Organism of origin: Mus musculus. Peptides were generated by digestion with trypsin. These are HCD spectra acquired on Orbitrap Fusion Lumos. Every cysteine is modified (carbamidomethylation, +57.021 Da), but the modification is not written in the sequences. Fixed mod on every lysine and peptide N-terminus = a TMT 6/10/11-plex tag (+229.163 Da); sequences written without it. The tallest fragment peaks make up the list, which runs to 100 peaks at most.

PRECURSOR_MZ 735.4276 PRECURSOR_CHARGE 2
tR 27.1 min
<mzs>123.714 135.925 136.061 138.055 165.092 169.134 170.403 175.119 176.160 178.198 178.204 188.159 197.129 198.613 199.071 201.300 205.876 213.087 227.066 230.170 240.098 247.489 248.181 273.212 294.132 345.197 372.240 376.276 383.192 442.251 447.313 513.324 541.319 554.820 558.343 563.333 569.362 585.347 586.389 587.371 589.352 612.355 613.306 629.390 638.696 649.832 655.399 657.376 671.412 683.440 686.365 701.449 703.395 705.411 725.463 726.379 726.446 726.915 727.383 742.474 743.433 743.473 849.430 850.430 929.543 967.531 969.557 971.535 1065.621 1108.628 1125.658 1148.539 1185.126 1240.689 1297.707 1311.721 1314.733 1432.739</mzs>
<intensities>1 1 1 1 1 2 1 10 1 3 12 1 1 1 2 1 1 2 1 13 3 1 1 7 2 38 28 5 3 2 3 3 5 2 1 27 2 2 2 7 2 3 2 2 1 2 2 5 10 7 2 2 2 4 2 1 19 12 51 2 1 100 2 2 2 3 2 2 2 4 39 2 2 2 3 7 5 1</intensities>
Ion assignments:
175.119 y(1) +R
743.473 y(4) +PNK
372.240 y(4)^2
929.543 y(6) +AD
1125.658 y(8) +PV
563.333 y(8)^2
345.197 b(1) +D
442.251 b(2) +P
541.319 b(3) +V
612.355 b(4) +A
727.383 b(5) +D
629.390 y(3)-17
725.463 y(4)-18
726.446 y(4)-17
1108.628 y(8)-17
554.820 y(8)-17^2
513.324 a(3)
726.915 parent-17^2
169.134 int(PV-28)
197.129 int(PV)
213.087 int(DP)
383.192 int(PVAD)
569.362 int(PNK)
230.170 tag ion
Proposed peptides:
#1 DPVADPNKR | confident
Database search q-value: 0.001
Observed mass: 1468.841 Da